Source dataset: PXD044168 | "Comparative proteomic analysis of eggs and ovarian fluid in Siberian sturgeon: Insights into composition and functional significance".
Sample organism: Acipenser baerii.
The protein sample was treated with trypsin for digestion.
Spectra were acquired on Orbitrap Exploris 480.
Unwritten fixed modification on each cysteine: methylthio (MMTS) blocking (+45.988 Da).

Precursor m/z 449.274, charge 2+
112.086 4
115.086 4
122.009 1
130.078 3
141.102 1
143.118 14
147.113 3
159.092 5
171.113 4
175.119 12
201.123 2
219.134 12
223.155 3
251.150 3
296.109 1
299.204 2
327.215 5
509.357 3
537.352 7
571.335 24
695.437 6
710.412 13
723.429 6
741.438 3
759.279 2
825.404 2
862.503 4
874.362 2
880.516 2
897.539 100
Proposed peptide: GIRPLWR
Chance of being right: 90%
Mods: none
Explained intensity: 81%
Cleavages seen: 4 of 6
Peptide ends: one end was not made by the enzyme
Order not shown by the fragments: G1-I2, P4-L5
Peak assignments:
y1 +R 175.119
y4 +PLW 571.335
b2 +GI 171.113
b3 +R 327.215
b5 +PL 537.352
b6 +W 723.429
y5-NH3 710.412
a2 143.118
a5 509.357
a6 695.437
precursor 897.539
immonium R-NH3 112.086
immonium W 159.092